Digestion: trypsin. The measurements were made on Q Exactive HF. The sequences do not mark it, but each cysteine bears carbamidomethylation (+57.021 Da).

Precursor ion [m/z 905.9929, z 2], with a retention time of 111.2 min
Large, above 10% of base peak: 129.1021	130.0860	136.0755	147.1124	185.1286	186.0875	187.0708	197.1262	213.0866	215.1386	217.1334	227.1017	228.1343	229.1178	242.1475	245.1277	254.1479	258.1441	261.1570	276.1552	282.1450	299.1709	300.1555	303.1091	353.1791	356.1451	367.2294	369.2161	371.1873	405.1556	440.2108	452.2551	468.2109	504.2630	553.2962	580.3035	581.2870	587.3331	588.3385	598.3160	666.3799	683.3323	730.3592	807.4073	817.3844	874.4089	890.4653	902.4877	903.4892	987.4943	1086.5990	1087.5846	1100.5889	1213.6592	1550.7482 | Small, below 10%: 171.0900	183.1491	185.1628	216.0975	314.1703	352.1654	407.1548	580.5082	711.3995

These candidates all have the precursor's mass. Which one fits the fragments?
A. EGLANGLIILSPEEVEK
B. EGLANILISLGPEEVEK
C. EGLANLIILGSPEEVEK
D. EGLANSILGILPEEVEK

Chosen: C (EGLANLIILGSPEEVEK). Per candidate, the matched b and y ions number 8 for A, 12 for B, 14 for C and 7 for D.

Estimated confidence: 99%
Fragment matches: 147.1124 [y1], 276.1552 [y2], 504.2630 [y4], 730.3592 [y6], 817.3844 [y7], 874.4089 [y8], 987.4943 [y9], 1100.5889 [y10], 1213.6592 [y11], 187.0708 [b2], 300.1555 [b3], 371.1873 [b4], 598.3160 [b6], 711.3995 [b7], 129.1021 [y1-H2O], 130.0860 [y1-NH3], 258.1441 [y2-H2O], 282.1450 [b3-H2O], 353.1791 [b4-H2O], 468.2109 [b5-NH3], 580.3035 [b6-H2O], 581.2870 [b6-NH3], 185.1286 [int(LA)], 186.0875 [int(AN)], 227.1017 [int(PE)], 228.1343 [int(NL)], 229.1178 [int(EV)], 242.1475 [int(GLA)], 299.1709 [int(LAN)], 356.1451 [int(PEE)]